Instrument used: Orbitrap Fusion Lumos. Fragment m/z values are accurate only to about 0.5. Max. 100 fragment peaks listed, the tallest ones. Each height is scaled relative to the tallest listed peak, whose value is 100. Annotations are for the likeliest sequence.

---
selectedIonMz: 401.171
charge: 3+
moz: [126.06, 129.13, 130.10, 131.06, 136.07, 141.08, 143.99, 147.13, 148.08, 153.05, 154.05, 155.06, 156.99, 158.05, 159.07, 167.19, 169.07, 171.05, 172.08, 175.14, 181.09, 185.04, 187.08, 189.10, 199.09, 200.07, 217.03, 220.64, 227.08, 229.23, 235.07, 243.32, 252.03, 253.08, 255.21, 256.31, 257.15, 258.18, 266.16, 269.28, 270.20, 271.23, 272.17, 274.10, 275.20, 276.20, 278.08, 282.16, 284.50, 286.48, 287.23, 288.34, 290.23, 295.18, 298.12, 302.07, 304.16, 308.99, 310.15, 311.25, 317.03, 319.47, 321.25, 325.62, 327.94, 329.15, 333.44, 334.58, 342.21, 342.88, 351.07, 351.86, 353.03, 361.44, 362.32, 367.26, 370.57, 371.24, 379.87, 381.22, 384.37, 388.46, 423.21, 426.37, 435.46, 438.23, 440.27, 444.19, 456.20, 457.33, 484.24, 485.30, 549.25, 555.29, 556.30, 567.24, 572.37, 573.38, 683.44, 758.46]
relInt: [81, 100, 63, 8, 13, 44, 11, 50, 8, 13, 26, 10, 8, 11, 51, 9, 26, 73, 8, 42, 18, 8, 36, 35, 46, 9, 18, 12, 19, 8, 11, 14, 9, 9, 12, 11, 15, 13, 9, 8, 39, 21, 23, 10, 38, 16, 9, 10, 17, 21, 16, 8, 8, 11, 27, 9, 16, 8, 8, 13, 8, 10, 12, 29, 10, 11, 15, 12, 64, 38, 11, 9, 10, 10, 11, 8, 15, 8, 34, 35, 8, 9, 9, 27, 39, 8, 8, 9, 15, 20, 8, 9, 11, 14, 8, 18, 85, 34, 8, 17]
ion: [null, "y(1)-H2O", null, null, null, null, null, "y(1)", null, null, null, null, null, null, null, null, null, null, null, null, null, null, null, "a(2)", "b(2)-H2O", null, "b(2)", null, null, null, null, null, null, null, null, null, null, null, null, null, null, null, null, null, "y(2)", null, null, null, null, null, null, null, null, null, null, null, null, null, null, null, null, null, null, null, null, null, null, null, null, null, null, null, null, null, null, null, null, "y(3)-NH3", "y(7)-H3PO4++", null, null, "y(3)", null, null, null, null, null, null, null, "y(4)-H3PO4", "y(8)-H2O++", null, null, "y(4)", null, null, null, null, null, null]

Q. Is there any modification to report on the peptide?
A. Modified: yes (phosphorylation on S7).

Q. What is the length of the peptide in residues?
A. A total of 10 residues.

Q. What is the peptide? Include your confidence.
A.
1) ESEGEDS[+79.9663]LKK (99%)

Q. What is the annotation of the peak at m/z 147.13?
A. m/z 147.13 represents y(1), namely the last residue (K), charge 1+.

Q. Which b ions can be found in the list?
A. b2.

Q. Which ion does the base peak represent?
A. m/z 129.13, ion y(1)-H2O, the last residue (K), charge 1+ after loss of water.